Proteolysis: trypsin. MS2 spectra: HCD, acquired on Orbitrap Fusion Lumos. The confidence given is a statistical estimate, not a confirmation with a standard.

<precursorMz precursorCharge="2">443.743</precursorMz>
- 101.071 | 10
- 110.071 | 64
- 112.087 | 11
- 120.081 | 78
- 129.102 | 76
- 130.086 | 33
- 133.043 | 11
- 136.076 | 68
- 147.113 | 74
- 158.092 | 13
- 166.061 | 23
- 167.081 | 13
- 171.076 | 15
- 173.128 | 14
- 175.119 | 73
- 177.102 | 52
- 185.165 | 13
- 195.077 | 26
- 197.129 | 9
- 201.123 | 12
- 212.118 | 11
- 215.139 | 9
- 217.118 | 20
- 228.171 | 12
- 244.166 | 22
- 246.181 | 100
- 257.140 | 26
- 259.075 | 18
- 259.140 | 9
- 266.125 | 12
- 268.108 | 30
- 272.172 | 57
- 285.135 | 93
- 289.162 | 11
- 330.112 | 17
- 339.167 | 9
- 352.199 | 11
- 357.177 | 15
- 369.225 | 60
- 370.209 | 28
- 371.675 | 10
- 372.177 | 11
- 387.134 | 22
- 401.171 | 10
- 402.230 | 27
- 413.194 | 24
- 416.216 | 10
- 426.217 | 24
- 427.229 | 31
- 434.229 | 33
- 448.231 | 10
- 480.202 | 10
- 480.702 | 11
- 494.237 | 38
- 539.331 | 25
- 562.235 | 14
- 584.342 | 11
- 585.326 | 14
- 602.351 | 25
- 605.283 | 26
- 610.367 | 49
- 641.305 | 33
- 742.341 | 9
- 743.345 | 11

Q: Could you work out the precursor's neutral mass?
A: First m/z − 1.00728, then × 2: 885.471 Da.

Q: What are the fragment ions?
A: y1 +K = 147.113; y2 +V = 246.181; y5 +QLD = 602.351; y6++ +H = 370.209; b2 +FH = 285.135; b3 +Q = 413.194; b5 +LD = 641.305; y1-H2O = 129.102; y1-NH3 = 130.086; y2-H2O = 228.171; y5-H2O = 584.342; y5-NH3 = 585.326; a2 = 257.140; internal-QLD = 357.177; internal-HQLD = 494.237; imm. Q = 101.071; imm. H = 110.071; imm. F = 120.081

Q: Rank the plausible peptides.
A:
1. FHQLDVK (99%)

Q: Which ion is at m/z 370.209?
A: What appears at m/z 370.209 is y6++, namely the last 6 residues (HQLDVK), charge 2+.